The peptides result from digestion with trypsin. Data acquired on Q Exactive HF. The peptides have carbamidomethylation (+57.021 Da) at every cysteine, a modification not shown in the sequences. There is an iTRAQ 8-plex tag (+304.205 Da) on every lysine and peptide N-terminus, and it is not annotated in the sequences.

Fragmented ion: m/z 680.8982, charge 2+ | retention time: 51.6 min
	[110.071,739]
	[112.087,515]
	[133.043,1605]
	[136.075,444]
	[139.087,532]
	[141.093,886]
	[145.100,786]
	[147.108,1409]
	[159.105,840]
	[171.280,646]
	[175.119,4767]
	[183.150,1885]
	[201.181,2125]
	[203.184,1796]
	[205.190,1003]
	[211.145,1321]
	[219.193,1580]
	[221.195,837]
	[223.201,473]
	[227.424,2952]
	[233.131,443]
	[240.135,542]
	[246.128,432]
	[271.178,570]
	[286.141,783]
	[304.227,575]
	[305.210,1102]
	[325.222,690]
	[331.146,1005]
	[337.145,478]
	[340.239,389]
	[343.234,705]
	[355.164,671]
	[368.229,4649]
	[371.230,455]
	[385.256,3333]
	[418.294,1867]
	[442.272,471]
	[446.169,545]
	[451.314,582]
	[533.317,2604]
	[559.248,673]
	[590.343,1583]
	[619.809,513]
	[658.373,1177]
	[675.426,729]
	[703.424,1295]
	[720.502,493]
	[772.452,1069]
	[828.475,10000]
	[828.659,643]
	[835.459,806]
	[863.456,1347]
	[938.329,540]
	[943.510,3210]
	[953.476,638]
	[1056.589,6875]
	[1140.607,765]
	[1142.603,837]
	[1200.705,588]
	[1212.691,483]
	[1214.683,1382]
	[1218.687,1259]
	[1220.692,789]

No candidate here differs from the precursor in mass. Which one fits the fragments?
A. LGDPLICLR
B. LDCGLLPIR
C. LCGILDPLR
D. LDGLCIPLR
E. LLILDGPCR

Answer: D
Per candidate, the matched b and y ions number 4 for A, 7 for B, 4 for C, 10 for D and 3 for E.

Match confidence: 99%
Labelled peaks: 112.087 = immonium R-NH3, 133.043 = immonium C(cam), 175.119 = y1, 183.150 = internal-IP-CO, 211.145 = internal-IP, 271.178 = y2-NH3, 286.141 = internal-DGL, 305.210 = cleaved tag, 368.229 = y3-NH3, 385.256 = y3, 418.294 = b1, 446.169 = internal-DGLC, 533.317 = b2, 590.343 = b3, 658.373 = y5, 703.424 = b4, 828.475 = y7, 835.459 = a5, 863.456 = b5, 943.510 = y8